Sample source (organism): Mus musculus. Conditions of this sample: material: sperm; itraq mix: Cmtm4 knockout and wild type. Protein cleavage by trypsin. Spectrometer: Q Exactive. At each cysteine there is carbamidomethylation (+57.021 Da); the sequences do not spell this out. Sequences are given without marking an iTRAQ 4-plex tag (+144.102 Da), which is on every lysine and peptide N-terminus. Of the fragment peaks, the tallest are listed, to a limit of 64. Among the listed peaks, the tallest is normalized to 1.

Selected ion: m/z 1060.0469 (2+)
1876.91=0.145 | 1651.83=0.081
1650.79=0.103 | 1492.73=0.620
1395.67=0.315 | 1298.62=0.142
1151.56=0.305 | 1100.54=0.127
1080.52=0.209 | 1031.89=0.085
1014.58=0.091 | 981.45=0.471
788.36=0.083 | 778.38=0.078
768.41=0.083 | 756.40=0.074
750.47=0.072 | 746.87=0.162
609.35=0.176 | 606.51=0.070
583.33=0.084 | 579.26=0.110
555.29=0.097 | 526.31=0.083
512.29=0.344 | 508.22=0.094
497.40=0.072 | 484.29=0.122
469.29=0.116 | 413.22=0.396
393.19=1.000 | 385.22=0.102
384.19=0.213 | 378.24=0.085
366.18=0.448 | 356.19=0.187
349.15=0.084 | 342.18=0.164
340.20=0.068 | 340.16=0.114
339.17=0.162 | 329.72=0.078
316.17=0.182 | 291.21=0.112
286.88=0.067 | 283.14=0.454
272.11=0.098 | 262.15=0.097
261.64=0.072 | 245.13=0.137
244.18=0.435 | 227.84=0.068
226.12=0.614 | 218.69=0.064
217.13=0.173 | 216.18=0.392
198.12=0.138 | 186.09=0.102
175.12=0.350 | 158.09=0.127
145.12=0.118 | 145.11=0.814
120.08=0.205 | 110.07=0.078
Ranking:
  VPQGTPPFAVGTMLADMSR [confident]
Modifications: only the fixed ones
Molecular formula: C90[13C]3H151N24[15N]O27S2
Calculated mass: 2118.0724 Da
Precursor mass error: +3.2 ppm
Bonds covered: 14 of 18
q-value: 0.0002
Protein: Spermatogenesis associated 31 subfamily D, member 1D (Spata31d1d, E9Q5W2)
Taxon: Mus musculus
Observed mass: 2118.079 Da
Order not shown by the fragments: P2-Q3, G11-L14
Peaks accounted for:
ion	m/z
F immonium	120.08
intact tag	145.11
y1-NH3+	158.09
y1+	175.12
int. QG	186.09
int. PQ-CO	198.12
a1+	216.18
int. PQ	226.12
b1+	244.18
y2-NH3+	245.13
y2+	262.15
int. PQG	283.14
int. PFA	316.17
int. PPF	342.18
int. PQGT	384.19
y3+	393.19
int. PPFA	413.22
b3+	469.29
y4+	508.22
int. PPFAV	512.29
b4+	526.31
y5+	579.26
b5-H2O+	609.35
y14++	746.87
y9+	981.45
y10+	1080.52
y11+	1151.56
y12+	1298.62
y13+	1395.67
y14+	1492.73
y16+	1650.79